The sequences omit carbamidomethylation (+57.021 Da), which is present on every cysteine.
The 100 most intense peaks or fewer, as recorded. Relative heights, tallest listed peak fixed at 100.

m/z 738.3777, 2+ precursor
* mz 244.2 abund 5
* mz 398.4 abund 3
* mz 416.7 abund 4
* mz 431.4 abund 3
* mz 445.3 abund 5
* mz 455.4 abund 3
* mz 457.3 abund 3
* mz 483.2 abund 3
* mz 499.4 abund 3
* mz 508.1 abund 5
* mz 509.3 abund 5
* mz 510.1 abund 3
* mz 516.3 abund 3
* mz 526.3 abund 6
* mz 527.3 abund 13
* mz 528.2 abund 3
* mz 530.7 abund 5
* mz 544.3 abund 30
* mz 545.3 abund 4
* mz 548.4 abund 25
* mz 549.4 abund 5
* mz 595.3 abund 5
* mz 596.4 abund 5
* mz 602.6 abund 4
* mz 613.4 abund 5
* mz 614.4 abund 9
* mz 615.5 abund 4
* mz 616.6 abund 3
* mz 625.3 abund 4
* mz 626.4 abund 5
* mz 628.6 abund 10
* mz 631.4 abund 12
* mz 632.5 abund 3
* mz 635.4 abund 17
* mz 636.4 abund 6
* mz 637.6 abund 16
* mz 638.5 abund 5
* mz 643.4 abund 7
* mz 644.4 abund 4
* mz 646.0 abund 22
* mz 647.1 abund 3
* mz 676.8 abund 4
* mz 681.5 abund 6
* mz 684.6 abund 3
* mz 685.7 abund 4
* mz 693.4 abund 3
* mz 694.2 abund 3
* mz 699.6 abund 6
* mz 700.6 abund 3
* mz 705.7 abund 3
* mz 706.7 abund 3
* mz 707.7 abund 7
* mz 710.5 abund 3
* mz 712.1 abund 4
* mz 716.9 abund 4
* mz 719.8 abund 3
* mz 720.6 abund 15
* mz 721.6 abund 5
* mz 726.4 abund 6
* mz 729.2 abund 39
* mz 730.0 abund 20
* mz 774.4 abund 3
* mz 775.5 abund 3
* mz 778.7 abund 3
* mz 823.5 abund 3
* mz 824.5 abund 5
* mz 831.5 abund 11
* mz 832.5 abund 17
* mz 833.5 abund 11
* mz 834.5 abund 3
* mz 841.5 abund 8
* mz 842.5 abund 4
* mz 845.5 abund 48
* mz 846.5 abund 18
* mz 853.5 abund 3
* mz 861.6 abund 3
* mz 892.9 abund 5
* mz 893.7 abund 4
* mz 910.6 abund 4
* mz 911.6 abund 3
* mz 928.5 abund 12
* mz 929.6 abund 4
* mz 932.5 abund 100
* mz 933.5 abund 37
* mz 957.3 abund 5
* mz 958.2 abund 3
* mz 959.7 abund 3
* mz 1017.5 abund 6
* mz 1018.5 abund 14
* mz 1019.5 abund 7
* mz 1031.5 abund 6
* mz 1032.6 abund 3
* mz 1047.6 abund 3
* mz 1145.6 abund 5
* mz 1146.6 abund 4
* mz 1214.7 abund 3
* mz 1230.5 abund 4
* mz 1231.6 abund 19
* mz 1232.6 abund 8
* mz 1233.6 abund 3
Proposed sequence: TTQNVSPISPEFR
Estimated probability: 0.99
Competing matches: none in contention
Theoretical neutral mass: 1474.7416 Da | Precursor mass error: -0.5 ppm | Cleavages seen: 7 of 12 | Residues whose order the peaks leave open: P7-I8, P10-R13
Interpreted peaks: y4 (548.4), y5 (635.4), y7 (845.5), y8 (932.5), y9 (1031.5), y10 (1145.6), y11^2 (637.6), b4 (445.3), b5 (544.3), b6 (631.4), b8 (841.5), b9 (928.5), y11-18^2 (628.6), b5-18 (526.3), b5-17 (527.3), b6-18 (613.4), b6-17 (614.4), b8-18 (823.5), b8-17 (824.5), b9-18 (910.6), precursor-18^2 (729.2), b5-17 iso1 (528.2), b5 iso1 (545.3), y4 iso1 (549.4), b6-17 iso1 (615.5), b6 iso1 (632.5), y5 iso1 (636.4), b8 iso1 (842.5), y7 iso1 (846.5), b9 iso1 (929.6), y8 iso1 (933.5), y9 iso1 (1032.6), y10 iso1 (1146.6)

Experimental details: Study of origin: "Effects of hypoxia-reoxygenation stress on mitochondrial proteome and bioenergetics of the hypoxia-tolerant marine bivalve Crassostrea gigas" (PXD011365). Organism: Magallana gigas. Sample details: material: gill mitochondria; extract: phosphoprotein-enriched mitochondrial proteins. Enzyme: trypsin. Fragment tolerance: 0.5 m/z.